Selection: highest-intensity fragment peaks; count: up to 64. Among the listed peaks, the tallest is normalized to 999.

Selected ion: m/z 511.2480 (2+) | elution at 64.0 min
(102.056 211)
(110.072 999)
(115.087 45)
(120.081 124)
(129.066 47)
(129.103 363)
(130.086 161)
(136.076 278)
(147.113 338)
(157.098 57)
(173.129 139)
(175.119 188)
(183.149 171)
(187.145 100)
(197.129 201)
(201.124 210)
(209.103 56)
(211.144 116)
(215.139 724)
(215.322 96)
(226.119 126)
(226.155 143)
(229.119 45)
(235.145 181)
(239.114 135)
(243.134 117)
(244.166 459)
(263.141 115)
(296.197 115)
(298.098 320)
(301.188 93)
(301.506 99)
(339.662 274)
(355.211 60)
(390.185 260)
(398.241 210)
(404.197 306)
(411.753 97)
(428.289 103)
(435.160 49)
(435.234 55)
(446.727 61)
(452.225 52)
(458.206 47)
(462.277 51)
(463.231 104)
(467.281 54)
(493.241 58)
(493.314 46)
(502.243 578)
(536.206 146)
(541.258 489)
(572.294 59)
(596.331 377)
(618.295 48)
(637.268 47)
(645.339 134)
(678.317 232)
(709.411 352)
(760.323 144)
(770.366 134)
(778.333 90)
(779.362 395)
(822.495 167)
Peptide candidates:
1. EITHHC(cam)PK - almost certain
Theoretical neutral mass: 1020.4811 Da; Mass error: +0.3 ppm; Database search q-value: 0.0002; Termini: one end was not made by the enzyme
Matched peaks:
m/z 147.113: y1
m/z 244.166: y2
m/z 404.197: y3
m/z 541.258: y4
m/z 678.317: y5
m/z 339.662: y5^2
m/z 779.362: y6
m/z 390.185: y6^2
m/z 446.727: y7^2
m/z 243.134: b2
m/z 618.295: b5
m/z 778.333: b6
m/z 129.103: y1-H2O
m/z 130.086: y1-NH3
m/z 226.155: y2-H2O
m/z 463.231: b4-H2O
m/z 760.323: b6-H2O
m/z 102.056: a1
m/z 215.139: a2
m/z 502.243: precursor-H2O^2
m/z 239.114: int(TH)
m/z 298.098: int(HC(cam))
m/z 435.160: int(HHC(cam))
m/z 536.206: int(THHC(cam))
m/z 110.072: immonium H

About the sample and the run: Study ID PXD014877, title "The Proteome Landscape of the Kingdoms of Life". Sample conditions: organism: Gallus gallus; fraction: high-pH fraction 7. Proteins were cut into peptides with trypsin. Peptides were fragmented with HCD and the spectra were recorded on Q Exactive.